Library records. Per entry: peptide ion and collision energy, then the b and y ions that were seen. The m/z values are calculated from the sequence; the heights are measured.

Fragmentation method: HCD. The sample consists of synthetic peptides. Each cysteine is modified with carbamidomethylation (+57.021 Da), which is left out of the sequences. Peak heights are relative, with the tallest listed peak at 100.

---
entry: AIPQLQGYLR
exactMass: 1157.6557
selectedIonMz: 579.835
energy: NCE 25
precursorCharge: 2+
MZ: [175.119,185.128,282.181,288.203,318.677,375.219,410.240,439.248,451.266,487.775,508.288,523.324,544.317,636.346,651.382,708.404,749.430,871.467,877.489,974.542,984.551]
int: [1,3,1,1,1,1,1,1,1,100,2,1,1,2,1,1,4,1,1,7,1]
label: ["y1","b2","b3","y2","y5++","y6++","b4","y7++","y3","y8++","y4","b5","y9++","y5","b6","b7","y6","b8","y7","y8","b9"]

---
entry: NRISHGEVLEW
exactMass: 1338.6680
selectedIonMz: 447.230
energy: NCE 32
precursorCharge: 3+
MZ: [205.097,271.151,304.667,333.178,397.699,447.224,447.233,471.267,503.775,608.326,665.348,794.390,893.459,1006.543]
int: [14,2,12,24,100,38,38,5,3,8,3,14,5,1]
label: ["y1","b2","b5++","b6++","b7++","y3","b8++","b4","b9++","b5","b6","b7","b8","b9"]

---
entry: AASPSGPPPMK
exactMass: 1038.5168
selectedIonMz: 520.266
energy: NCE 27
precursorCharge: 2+
MZ: [143.081,147.113,230.114,278.153,375.206,405.713,449.229,471.220,472.259,569.312,626.333,665.325,713.365,762.378,810.418,897.450]
int: [20,17,12,2,3,100,54,3,7,14,17,2,24,35,46,23]
label: ["b2","y1","b3","y2","y3","y8++","y9++","b6","y4","y5","y6","b8","y7","b9","y8","y9"]

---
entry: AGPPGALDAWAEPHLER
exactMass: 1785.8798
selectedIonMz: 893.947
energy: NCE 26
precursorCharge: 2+
MZ: [175.119,226.119,304.162,323.171,380.193,417.246,451.230,564.314,651.357,679.341,750.378,780.400,781.392,829.918,851.437,858.429,936.457,1007.495,1037.516,1108.553,1136.537,1223.580,1336.664,1370.649,1407.702,1464.723,1483.733,1561.776]
int: [3,5,3,3,3,1,9,7,25,5,5,7,4,100,12,6,5,4,10,9,7,12,7,1,2,4,1,9]
label: ["y1","b3","y2","b4","b5","y3","b6","b7","y5","b8","b9","y6","y14++","y15++","y7","y16++","b10","b11","y8","y9","b12","y10","y11","b14","y12","y13","b15","y14"]

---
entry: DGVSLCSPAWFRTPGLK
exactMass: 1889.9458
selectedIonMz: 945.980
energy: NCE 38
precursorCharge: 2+
MZ: [147.113,173.056,260.197,272.124,317.218,359.156,414.271,472.240,502.787,515.319,586.832,630.348,632.271,671.420,710.364,766.906,810.422,818.488,1004.568,1075.605,1172.657,1259.690,1419.720,1532.804,1619.836]
int: [12,16,7,42,7,39,42,6,1,10,12,7,1,17,7,2,3,34,25,14,100,54,42,6,7]
label: ["y1","b2","y2","b3","y3","b4","y4","b5","y8++","y5","y10++","y11++","b6","y6","y12++","y13++","y14++","y7","y8","y9","y10","y11","y12","y13","y14"]

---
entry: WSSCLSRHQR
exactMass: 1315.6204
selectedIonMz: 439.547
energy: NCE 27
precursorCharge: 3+
MZ: [175.119,220.622,274.119,298.672,303.178,342.188,398.730,440.236,478.746,522.262,565.778,571.762]
int: [3,1,2,1,1,4,4,6,9,39,100,1]
label: ["y1","y3++","b2","y4++","y2","y5++","y6++","y3","y7++","y8++","y9++","b9++"]

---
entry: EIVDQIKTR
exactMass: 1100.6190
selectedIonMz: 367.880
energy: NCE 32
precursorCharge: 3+
MZ: [175.119,202.634,243.134,259.176,276.167,323.206,380.719,404.262,430.253,517.346,645.404,760.431]
int: [38,2,2,2,38,13,100,93,41,97,45,63]
label: ["y1","y3++","b2","y4++","y2","y5++","y6++","y3","y7++","y4","y5","y6"]

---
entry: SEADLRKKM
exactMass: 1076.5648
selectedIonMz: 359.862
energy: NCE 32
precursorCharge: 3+
MZ: [150.058,217.082,278.153,338.220,395.734,406.248,431.252,495.774,562.349,675.433,790.460,861.497]
int: [57,61,20,100,22,11,54,8,22,41,40,6]
label: ["y1","b2","y2","y5++","y6++","y3","y7++","y8++","y4","y5","y6","y7"]